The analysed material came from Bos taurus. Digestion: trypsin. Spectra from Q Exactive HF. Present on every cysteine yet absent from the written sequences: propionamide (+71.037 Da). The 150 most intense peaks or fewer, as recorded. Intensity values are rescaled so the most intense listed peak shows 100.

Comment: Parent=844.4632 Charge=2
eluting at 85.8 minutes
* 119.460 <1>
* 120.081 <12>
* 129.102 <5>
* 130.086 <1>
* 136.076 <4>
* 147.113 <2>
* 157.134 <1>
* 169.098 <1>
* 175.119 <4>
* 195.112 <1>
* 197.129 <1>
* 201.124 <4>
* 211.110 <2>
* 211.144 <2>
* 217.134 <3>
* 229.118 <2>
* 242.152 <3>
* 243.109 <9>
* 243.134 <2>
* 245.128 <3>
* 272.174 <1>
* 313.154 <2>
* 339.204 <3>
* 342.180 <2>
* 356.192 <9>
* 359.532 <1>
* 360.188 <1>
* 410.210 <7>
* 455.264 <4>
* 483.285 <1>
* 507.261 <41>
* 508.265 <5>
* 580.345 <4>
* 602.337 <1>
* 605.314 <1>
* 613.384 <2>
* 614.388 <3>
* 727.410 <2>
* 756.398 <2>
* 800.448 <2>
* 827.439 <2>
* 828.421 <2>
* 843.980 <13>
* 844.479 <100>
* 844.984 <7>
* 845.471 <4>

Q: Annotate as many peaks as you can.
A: y2 (313.15), y3 (410.21), y4 (507.26), b2 (243.11), b3 (356.19), b4 (455.26), b5 (602.34), b8 (827.44), internal PA (169.10), internal PP (195.11), internal FP-CO (217.13), internal QI (242.15), internal FP (245.13), internal LQP (339.20), internal PPF (342.18), internal PAGILQ (580.35), Imm-F (120.08), y4 isotope (508.27)

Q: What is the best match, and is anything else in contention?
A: NQIVFPAGILQPPFF 0.99

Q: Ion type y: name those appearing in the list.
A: y2, y3 and y4.